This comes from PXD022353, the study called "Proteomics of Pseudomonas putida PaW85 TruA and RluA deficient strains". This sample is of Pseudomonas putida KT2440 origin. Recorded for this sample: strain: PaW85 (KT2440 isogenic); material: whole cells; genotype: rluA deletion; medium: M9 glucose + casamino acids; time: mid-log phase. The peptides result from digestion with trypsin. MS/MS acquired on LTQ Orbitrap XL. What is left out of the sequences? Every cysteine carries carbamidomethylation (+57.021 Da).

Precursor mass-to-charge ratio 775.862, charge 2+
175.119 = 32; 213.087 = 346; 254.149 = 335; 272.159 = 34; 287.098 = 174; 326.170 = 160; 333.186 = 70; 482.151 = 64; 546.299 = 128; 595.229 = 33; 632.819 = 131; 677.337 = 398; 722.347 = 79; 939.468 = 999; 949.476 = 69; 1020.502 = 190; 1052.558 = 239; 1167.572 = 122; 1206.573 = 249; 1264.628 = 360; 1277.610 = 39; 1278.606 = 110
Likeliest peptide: DGNPDIYVMNVASR
Assignment confidence: 0.85
Mods: none | Calculated mass: 1549.7195 Da | Explained intensity: 75% | Backbone bonds with an ion: 8 of 13 | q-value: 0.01 | Protein match: Tol-Pal system protein TolB (tolB, P0A173) | Residues: 265-278 | Species: Pseudomonas putida | Order not fixed by the main ion series: D1-N3, Y7-V8, N10-V11, A12-S13
Labelled peaks:
175.119 = 32 (y(1)); 213.087 = 346 (int(PD)); 254.149 = 335 (unknown); 272.159 = 34 (unknown); 287.098 = 174 (b(3)); 326.170 = 160 (int(PDI)); 333.186 = 70 (y(3)); 482.151 = 64 (b(5)-NH3); 546.299 = 128 (y(5)); 595.229 = 33 (b(6)-NH3); 632.819 = 131 (y(11)^2+); 677.337 = 398 (y(6)); 722.347 = 79 (unknown); 939.468 = 999 (y(8)); 949.476 = 69 (unknown); 1020.502 = 190 (unknown); 1052.558 = 239 (y(9)); 1167.572 = 122 (y(10)); 1206.573 = 249 (unknown); 1264.628 = 360 (y(11)); 1277.610 = 39 (unknown); 1278.606 = 110 (unknown)